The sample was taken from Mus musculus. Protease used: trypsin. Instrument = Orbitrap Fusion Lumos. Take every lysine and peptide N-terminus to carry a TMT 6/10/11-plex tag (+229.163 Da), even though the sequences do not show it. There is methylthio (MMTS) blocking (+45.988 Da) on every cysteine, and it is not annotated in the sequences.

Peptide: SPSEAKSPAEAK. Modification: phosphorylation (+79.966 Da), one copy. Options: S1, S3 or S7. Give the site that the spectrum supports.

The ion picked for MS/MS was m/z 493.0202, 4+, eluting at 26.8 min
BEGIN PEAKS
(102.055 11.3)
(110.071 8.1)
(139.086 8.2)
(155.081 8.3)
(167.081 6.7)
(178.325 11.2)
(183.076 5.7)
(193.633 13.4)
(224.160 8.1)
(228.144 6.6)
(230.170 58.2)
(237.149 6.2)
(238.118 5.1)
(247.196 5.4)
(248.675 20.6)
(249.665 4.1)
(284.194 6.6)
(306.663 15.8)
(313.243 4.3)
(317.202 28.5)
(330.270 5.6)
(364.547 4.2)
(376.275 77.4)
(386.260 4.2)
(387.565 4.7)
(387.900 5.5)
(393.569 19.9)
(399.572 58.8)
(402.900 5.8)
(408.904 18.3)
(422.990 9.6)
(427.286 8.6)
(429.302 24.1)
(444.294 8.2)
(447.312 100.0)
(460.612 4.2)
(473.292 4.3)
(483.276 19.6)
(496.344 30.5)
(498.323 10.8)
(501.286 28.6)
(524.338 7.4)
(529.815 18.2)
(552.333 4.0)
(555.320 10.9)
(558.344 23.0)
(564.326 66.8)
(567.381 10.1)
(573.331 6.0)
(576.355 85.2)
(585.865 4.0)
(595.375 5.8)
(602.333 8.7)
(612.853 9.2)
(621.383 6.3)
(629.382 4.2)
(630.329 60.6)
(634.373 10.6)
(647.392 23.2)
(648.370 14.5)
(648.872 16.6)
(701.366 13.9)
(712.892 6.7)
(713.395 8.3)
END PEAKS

The modification is on S7: SPSEAKS(+79.97)PAEAK. S7 accounts for b3 at 501.286, b6^2 at 529.815 and b4 at 630.329, which S3 cannot do. Evidence: b1 at 317.202, b3 at 501.286 and b4 at 630.329. Fits S7. Does not fit S1.

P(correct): 99%
Peak assignments:
imm. E 102.055
y2^2 224.160
whole tag 230.170
b1 317.202
y1 376.275
a2 386.260
y2-H2O 429.302
y2 447.312
a3 473.292
b3-H2O 483.276
b3 501.286
b6^2 529.815
y3-H2O 558.344
b7-H3PO4^2 564.326
y3 576.355
y7-H3PO4^2 585.865
a4 602.333
b8-H3PO4^2 612.853
y8-H3PO4^2 621.383
y4-H2O 629.382
b4 630.329
y4 647.392
b9-H3PO4^2 648.370
b9-H3PO4^2 M+1 648.872
b5 701.366
b10-H3PO4^2 712.892
b10-H3PO4^2 M+1 713.395